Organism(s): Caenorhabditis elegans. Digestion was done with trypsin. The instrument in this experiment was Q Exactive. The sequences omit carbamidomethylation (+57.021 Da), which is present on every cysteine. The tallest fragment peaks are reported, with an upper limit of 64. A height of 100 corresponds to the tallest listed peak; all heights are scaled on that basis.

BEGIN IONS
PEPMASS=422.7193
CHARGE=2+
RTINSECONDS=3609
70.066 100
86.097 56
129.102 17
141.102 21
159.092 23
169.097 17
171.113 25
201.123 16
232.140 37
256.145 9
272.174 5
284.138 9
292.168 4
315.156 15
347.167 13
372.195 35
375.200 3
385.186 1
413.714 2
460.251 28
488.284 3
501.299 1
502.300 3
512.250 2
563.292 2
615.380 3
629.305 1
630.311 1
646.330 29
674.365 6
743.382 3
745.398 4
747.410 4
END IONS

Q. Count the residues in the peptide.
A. 7 amino acid residues.

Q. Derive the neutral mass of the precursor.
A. (m/z − 1.00728) × 2 = 843.424 Da.

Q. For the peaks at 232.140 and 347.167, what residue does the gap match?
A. Here the gap is 115.027, a match for aspartate (D) with its residue mass of 115.027.

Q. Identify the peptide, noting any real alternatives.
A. TPWLDGR
Confidence: 0.99
Runners-up: none found

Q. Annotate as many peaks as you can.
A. 232.140 [y2]; 347.167 [y3]; 460.251 [y4]; 646.330 [y5]; 743.382 [y6]; 372.195 [y6(2+)]; 385.186 [b3]; 629.305 [y5-17]; 315.156 [y5-17(2+)]; 171.113 [a2]; 413.714 [p-18(2+)]; 256.145 [internal PW-28]; 284.138 [internal PW]; 512.250 [internal PWLD]; 70.066 [immonium P]; 86.097 [immonium L/I]; 159.092 [immonium W]

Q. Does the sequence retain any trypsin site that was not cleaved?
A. None present.

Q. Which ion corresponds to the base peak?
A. The ion at m/z 70.066 is immonium P, corresponding to the immonium ion of proline.

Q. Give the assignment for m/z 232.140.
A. What appears at m/z 232.140 is y2, namely the last 2 residues (GR), charge 1+.